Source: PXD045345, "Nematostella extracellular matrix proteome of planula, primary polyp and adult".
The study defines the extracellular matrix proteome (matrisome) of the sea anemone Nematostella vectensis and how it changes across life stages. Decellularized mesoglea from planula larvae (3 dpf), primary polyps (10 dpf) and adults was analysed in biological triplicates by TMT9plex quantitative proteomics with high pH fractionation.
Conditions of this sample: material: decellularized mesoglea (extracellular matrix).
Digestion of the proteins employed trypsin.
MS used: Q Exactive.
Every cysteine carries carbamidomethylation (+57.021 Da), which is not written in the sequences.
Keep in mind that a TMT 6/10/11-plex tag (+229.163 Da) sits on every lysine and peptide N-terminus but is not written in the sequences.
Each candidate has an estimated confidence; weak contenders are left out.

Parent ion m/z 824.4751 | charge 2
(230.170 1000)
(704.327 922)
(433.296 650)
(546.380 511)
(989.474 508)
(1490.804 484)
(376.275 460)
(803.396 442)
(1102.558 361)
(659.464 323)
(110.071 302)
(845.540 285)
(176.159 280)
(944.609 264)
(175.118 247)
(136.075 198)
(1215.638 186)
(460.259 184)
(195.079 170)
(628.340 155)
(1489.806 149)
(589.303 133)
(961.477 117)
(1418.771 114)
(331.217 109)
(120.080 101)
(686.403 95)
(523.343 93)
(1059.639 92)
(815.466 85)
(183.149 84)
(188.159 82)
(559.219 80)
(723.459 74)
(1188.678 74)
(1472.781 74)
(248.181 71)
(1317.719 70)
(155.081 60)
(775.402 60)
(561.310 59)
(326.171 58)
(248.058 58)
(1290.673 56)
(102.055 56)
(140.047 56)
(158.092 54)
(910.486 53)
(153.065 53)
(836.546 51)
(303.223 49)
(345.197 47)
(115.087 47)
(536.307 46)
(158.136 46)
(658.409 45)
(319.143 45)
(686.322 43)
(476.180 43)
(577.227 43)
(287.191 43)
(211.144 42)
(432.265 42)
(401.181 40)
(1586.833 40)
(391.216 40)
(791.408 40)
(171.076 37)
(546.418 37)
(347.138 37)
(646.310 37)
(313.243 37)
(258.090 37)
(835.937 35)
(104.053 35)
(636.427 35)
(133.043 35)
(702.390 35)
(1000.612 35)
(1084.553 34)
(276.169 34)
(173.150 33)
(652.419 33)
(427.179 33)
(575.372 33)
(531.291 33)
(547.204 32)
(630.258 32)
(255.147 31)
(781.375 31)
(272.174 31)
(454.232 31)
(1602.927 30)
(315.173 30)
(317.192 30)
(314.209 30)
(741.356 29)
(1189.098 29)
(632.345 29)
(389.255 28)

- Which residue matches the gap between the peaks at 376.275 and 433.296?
  Observed 57.021, residue mass 57.021, matched to glycine (G).

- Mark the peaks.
  230.17 = tag ion | 704.33 = b4+ | 433.30 = y2+ | 546.38 = y3+ | 989.47 = b6+ | 376.28 = y1+ | 803.40 = b5+ | 1102.56 = b7+ | 659.46 = y4+ | 845.54 = y5+ | 944.61 = y6+ | 1215.64 = b8+ | 460.26 = b2+ | 589.30 = b3+ | 961.48 = a6+ | 331.22 = b1+ | 1059.64 = y7+ | 815.47 = prec-H2O++ | 1188.68 = y8+ | 1317.72 = y9+ | 775.40 = a5+ | 561.31 = a3+ | 102.06 = immonium E | 303.22 = a1+ | 686.32 = b4-H2O+ | 432.27 = a2+ | 401.18 = internal DVW | 1084.55 = b7-H2O+

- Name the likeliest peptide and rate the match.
  TEEDVWILGK [0.99]

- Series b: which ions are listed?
  b1, b2, b3, b4, b5, b6, b7 and b8.

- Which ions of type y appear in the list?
  y1, y2, y3, y4, y5, y6, y7, y8 and y9.

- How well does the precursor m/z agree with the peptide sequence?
  Against the calculated m/z of 824.4715, the error is +4.3 ppm.

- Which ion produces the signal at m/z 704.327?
  You are looking at b4+ at m/z 704.327, which corresponds to the first 4 residues (TEED), charge 1+.